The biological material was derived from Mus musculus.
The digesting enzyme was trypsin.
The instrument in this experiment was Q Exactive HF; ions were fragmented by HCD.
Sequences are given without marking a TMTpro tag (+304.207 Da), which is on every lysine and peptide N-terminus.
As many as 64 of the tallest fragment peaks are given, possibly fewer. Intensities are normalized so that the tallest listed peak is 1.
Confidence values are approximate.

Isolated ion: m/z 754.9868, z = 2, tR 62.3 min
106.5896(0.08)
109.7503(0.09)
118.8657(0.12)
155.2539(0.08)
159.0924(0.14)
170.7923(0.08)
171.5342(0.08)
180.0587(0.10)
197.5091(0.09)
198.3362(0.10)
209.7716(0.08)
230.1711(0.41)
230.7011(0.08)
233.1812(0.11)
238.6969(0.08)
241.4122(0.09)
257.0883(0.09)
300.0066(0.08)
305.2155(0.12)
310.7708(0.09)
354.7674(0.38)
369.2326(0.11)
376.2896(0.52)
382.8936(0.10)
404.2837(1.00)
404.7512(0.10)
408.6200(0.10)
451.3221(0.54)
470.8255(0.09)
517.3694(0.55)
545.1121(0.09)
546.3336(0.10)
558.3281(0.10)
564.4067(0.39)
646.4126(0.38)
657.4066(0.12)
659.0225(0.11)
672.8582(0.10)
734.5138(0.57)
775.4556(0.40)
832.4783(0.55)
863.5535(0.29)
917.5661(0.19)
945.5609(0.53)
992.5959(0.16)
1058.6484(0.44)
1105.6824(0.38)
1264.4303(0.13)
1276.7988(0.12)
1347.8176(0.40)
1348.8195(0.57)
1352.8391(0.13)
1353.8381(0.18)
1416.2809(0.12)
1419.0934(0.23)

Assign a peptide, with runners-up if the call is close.
VLEEGLLK - 99%

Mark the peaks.
305.2155 → whole tag
376.2896 → a1+
404.2837 → b1+
451.3221 → y1+
517.3694 → b2+
564.4067 → y2+
646.4126 → b3+
734.5138 → y4+
775.4556 → b4+
832.4783 → b5+
863.5535 → y5+
917.5661 → a6+
945.5609 → b6+
992.5959 → y6+
1058.6484 → b7+
1105.6824 → y7+

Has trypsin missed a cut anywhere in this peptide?
None.

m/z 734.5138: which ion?
The peak at m/z 734.5138 is y4+: the last 4 residues (GLLK), charge 1+.

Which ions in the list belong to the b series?
b1, b2, b3, b4, b5, b6 and b7.